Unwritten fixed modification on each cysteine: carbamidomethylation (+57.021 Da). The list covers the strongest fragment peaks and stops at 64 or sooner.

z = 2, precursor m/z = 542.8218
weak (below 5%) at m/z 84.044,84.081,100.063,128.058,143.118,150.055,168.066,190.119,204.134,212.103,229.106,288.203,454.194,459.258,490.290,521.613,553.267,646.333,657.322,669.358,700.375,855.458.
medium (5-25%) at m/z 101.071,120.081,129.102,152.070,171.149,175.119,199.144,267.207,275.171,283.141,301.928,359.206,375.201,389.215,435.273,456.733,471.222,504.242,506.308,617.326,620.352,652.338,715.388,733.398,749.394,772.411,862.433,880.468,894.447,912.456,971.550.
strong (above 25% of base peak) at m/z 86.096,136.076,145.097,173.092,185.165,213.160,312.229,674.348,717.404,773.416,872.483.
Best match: IVVVGLDNAGK
Chance of being right: 0.99
Chemical formula: C48H85N13O15
Cleavages seen: 9 of 10
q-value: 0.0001
Source protein: ADP-ribosylation factor-like protein 5 (KIW84_063558, A0A9D4W9A1)
Residues: 20-30
Taxon: Pisum sativum
Fragment matches:
84.081	K-17 immonium
86.096	L/I immonium
129.102	y_1-18
171.149	int. VV-28
185.165	a_2
199.144	int. VV
204.134	y_2
213.160	b_2
275.171	y_3
312.229	b_3
389.215	y_4
504.242	y_5
617.326	y_6
657.322	y_7-17
674.348	y_7
773.416	y_8
855.458	y_9-17
872.483	y_9
971.550	y_10

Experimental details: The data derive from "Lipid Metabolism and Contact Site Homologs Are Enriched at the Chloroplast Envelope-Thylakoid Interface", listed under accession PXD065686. The analysed material came from Lathyrus oleraceus. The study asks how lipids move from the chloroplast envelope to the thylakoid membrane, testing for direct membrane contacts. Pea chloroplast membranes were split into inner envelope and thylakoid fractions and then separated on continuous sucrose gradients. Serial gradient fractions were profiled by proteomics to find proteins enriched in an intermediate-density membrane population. Conditions of this sample: material: chloroplast membrane fraction; extract: sucrose gradient membrane fraction, in-gel tryptic digest. Protease for the digest: trypsin. MS used: Orbitrap Eclipse.